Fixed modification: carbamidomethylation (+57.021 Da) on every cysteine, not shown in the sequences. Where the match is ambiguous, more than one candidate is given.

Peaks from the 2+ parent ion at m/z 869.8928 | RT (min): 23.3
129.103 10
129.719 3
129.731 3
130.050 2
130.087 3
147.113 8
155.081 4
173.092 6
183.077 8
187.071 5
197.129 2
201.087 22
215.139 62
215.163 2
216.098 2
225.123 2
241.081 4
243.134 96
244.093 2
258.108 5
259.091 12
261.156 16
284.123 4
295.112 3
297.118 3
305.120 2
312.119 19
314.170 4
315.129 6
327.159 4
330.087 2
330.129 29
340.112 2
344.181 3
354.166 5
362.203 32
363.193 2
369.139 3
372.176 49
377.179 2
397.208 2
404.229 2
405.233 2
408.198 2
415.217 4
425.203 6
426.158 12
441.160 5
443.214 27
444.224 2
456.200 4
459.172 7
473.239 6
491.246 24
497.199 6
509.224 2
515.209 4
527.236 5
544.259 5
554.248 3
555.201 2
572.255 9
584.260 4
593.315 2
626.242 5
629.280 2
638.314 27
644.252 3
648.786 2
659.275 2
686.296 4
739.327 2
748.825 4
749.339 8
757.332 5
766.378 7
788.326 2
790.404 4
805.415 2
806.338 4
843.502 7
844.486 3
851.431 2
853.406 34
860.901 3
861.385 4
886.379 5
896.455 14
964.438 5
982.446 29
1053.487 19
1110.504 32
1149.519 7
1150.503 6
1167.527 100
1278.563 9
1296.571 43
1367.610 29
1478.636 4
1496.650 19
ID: LEEAEGGAESQFETNK (0.99)
Modified residues: none
Monoisotopic mass: 1737.7693 Da
Bonds covered: 14 of 15
Source protein: Paramyosin (PSYICH_LOCUS13448, A0A9P0GES1)
Precursor neutral mass: 1737.771 Da
Stretches of unproven order: L1-E2
Annotation: y1-H2O = 129.103, y1-NH3 = 130.087, y1 = 147.113, internal EA-CO = 173.092, internal EA-H2O = 183.077, internal EG = 187.071, internal EA = 201.087, a2 = 215.139, internal SQ = 216.098, b2-H2O = 225.123, internal EE-H2O = 241.081, b2 = 243.134, internal EGG = 244.093, internal AEG = 258.108, internal EE = 259.091, y2 = 261.156, internal EEA-H2O = 312.119, internal AEGG = 315.129, internal EEA = 330.129, a3 = 344.181, b3-H2O = 354.166, y3 = 362.203, b3 = 372.176, a4 = 415.217, b4-H2O = 425.203, b4 = 443.214, internal EEAE = 459.172, y4-H2O = 473.239, y4 = 491.246, a5 = 544.259, b5-H2O = 554.248, b5 = 572.255, b6 = 629.280, y5 = 638.314, y12++ = 648.786, b7 = 686.296, b8-H2O = 739.327, y14++ = 748.825, y6-NH3 = 749.339, b8 = 757.332, y6 = 766.378, y7 = 853.406, precursor-NH3++ = 861.385, b9 = 886.379, y8-H2O = 964.438, y8 = 982.446, y9 = 1053.487, y10 = 1110.504, y11-H2O = 1149.519, y11-NH3 = 1150.503, y11 = 1167.527, y12-H2O = 1278.563, y12 = 1296.571, y13 = 1367.610, b14 = 1478.636, y14 = 1496.650

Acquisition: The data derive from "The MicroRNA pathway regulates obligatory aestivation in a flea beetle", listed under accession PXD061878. Source species: Psylliodes chrysocephalus. Recorded for this sample: material: whole body, adult females (pool of 4). Protein cleavage by trypsin. Instrument: Q Exactive; fragmentation: HCD.